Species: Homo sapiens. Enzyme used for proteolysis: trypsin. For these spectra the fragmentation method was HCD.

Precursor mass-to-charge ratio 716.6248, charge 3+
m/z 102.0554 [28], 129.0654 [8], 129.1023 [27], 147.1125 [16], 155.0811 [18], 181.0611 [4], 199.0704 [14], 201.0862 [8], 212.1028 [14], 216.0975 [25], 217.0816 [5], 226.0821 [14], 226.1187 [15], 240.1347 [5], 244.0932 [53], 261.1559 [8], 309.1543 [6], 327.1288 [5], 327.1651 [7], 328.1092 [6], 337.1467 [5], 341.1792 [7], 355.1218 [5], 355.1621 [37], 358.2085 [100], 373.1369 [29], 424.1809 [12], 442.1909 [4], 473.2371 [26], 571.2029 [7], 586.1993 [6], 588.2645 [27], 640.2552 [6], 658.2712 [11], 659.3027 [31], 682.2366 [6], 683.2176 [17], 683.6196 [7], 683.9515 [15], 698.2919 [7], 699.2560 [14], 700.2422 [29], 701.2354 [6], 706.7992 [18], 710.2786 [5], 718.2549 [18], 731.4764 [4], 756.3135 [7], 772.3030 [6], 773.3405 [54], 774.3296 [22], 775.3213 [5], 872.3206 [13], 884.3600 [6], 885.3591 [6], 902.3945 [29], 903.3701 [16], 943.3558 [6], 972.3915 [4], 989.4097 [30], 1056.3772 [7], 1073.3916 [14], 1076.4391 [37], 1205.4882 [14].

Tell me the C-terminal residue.
K, that is, lysine.

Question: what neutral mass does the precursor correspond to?
A neutral mass of 2146.853 Da follows from (m/z − 1.00728) × 3.

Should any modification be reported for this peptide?
Yes - deamidation on N4.

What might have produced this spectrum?
NEEN[+0.9840]TEPGAESSENADDPNK 98%

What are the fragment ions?
358.2085 -> y3; 773.3405 -> y7; 244.0932 -> b2; 355.1621 -> int. EPGA; 1076.4391 -> y10; 659.3027 -> y6; 989.4097 -> y9; 902.3945 -> y8; 700.2422 -> b6-H2O; 373.1369 -> b3; 102.0554 -> immonium E; 588.2645 -> y5; 129.1023 -> y1-H2O; 473.2371 -> y4; 216.0975 -> a2; 718.2549 -> b6; 155.0811 -> int. PG; 706.7992 -> y14-H2O 2+; 147.1125 -> y1; 226.1187 -> int. PGA; 212.1028 -> int. PN; 226.0821 -> b2-H2O; 1205.4882 -> y11; 199.0704 -> int. N[+0.9840]T-H2O; 872.3206 -> b8; 658.2712 -> y13-H2O 2+; 129.0654 -> int. GA; 261.1559 -> y2; 201.0862 -> int. AE; 341.1792 -> y3-NH3; 571.2029 -> b5-H2O; 756.3135 -> y7-NH3; 701.2354 -> b6-NH3; 885.3591 -> y8-NH3; 884.3600 -> y8-H2O; 943.3558 -> b9; 327.1288 -> int. DPN; 217.0816 -> int. N[+0.9840]T; 355.1218 -> b3-H2O; 442.1909 -> int. PGAES; 972.3915 -> y9-NH3

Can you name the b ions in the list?
b2, b3, b6, b8 and b9.

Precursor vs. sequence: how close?
The calculated m/z comes out at 716.6210, for an error of +5.4 ppm.